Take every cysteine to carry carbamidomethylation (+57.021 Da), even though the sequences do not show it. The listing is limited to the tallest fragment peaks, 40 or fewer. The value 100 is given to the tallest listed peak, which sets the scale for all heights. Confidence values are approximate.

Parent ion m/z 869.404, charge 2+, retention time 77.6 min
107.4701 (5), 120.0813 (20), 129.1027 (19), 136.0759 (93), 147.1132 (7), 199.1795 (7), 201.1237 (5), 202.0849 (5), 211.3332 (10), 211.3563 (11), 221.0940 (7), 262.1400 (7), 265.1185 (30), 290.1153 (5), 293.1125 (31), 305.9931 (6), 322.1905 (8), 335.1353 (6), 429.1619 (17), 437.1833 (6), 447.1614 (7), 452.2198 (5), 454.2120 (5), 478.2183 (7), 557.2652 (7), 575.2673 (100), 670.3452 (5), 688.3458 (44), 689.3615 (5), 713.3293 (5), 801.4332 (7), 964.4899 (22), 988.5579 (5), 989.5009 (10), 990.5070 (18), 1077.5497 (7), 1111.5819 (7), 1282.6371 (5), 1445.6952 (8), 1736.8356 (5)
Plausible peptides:
- YEYGNFYILPSEDK (99%)
Molecular formula: C82H112N16O26
Calculated mass: 1736.7934 Da
Share of listed intensity explained: 76%
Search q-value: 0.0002
Taxon: Clostridioides difficile
Measured neutral mass: 1736.793 Da
Residues the ladder does not order: Y1-E2, G4-N5, S11-E12
Identified fragments:
107.4701 5 unassigned
120.0813 20 immonium F
129.1027 19 y1-H2O
136.0759 93 immonium Y
147.1132 7 y1
199.1795 7 unassigned
201.1237 5 unassigned
202.0849 5 unassigned
211.3332 10 unassigned
211.3563 11 unassigned
221.0940 7 YG internal
262.1400 7 y2
265.1185 30 a2
290.1153 5 unassigned
293.1125 31 b2
305.9931 6 unassigned
322.1905 8 unassigned
335.1353 6 YGN internal
429.1619 17 PSED internal
437.1833 6 unassigned
447.1614 7 unassigned
452.2198 5 unassigned
454.2120 5 unassigned
478.2183 7 y4
557.2652 7 y5-H2O
575.2673 100 y5
670.3452 5 y6-H2O
688.3458 44 y6
689.3615 5 unassigned
713.3293 5 unassigned
801.4332 7 y7
964.4899 22 y8
988.5579 5 unassigned
989.5009 10 unassigned
990.5070 18 unassigned
1077.5497 7 unassigned
1111.5819 7 y9
1282.6371 5 y11
1445.6952 8 y12
1736.8356 5 unassigned

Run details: The sample was sourced from Clostridioides difficile 630. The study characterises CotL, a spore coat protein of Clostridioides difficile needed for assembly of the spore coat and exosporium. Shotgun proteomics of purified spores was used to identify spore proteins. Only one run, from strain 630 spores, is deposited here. Experimental condition: strain: 630; material: spores; extract: total spore proteins, urea 8 M. Digestion: trypsin. The instrument in this experiment was Q Exactive HF; ions were fragmented by HCD.